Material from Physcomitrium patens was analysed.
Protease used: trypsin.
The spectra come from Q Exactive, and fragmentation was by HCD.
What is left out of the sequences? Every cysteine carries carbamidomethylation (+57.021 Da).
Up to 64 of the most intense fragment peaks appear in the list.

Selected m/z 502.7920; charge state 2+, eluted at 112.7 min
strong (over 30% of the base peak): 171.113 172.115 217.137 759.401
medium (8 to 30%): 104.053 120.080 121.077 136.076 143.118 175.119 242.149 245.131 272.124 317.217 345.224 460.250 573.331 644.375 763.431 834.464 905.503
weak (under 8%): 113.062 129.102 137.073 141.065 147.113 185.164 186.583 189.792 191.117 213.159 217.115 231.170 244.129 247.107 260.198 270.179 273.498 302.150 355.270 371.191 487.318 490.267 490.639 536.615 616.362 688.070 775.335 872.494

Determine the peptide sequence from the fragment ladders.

With m/z 502.7920 and charge 2+, the precursor has a neutral mass of 1003.569 Da.

y ions read from the C-terminal end; the starting point is water plus a proton (19.018):
y1 147.113: +128.095 = K
y3 317.217: +170.104 = maybe A + V, or G + L/I; order not shown
y5 487.318: +170.101 = maybe A + V, or G + L/I; order not shown
y6 616.362: +129.044 = E
y7 763.431: +147.069 = F
y8 834.464: +71.033 = A
y9 905.503: +71.039 = A
Last y ion to MH+: 99.07 = V

b series | from N-terminus | start H+ (1.007):
b2 171.113: +170.106 = maybe A + V, or G + L/I; order not shown
b3 242.149: +71.036 = A
b ion 759.401: +517.252 = an unassigned stretch
Taking water and the last b ion from MH+ leaves 227.17 = maybe K + V; order not shown

Between the cleavages of b 759.401 and y 317.217, by the precursor mass: 71.03 = A
Between the cleavages of b 759.401 and y 147.113, by the precursor mass: 99.07 = V

Putting the steps together: VAAFE[170.101 Da]AVK. This is not a full sequence.

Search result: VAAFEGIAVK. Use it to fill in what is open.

GI weighs 170.106, for the gap of 170.101.
The whole peptide comes to 1003.570 Da, against 1003.569 measured.

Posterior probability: 99%
Peak annotations:
- 147.113: y1
- 317.217: y3
- 487.318: y5
- 616.362: y6
- 763.431: y7
- 834.464: y8
- 905.503: y9
- 171.113: b2
- 242.149: b3
- 759.401: b8
- 129.102: y1-H2O
- 143.118: a2
- 371.191: internal EGIA
- 120.080: F immonium